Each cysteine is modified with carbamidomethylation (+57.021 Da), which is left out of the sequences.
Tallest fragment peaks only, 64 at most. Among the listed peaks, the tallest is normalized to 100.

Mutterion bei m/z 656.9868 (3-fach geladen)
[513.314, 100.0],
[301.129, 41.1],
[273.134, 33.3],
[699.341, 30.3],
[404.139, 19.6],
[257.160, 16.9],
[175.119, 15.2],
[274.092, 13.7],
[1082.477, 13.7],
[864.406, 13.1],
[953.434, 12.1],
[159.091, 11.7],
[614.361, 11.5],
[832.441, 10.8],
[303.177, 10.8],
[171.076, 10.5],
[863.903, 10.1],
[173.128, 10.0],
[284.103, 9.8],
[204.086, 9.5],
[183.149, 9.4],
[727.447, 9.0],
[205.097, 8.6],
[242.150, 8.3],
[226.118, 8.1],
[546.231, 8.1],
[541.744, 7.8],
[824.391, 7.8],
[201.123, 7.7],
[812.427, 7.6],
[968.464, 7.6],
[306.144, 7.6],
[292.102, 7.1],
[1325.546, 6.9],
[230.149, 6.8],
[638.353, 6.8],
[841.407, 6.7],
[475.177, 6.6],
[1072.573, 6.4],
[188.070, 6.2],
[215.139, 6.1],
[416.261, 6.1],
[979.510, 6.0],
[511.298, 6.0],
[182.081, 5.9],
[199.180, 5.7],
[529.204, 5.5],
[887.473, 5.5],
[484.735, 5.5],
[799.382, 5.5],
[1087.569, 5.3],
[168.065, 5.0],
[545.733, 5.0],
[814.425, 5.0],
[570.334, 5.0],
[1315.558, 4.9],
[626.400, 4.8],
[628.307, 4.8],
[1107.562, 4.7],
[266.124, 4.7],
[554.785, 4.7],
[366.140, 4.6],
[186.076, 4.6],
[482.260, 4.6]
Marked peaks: 175.119 y1, 303.177 y3, 416.261 y4, 513.314 y5, 257.160 y5 2+, 626.400 y6, 727.447 y7, 887.473 y8, 824.391 b6, 953.434 b7, 1082.477 b8, 541.744 b8 2+, 1325.546 b10-H2O, 242.150 internal IAG
Leading candidate: FLRYEDEECTLPIAGR - 0.99
PTMs: only the fixed ones
Chemical formula: C86H133N23O28S
Theoretical neutral mass: 1967.9411 Da
Precursor mass error: -1.3 ppm
Share of listed intensity explained: 33%
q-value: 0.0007
Source protein: Fibrillin-1 (FBN1, P35555)
Protein positions: 959-974
Observed mass: 1967.939 Da
Termini: one end was not made by the enzyme
Residues the ladder does not order: F1-D6, A14-G15

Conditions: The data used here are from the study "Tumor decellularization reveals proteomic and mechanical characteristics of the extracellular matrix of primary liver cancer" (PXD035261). Source species: Homo sapiens. The digest was prepared with trypsin. Recorded with HCD fragmentation (instrument: Orbitrap Fusion Lumos).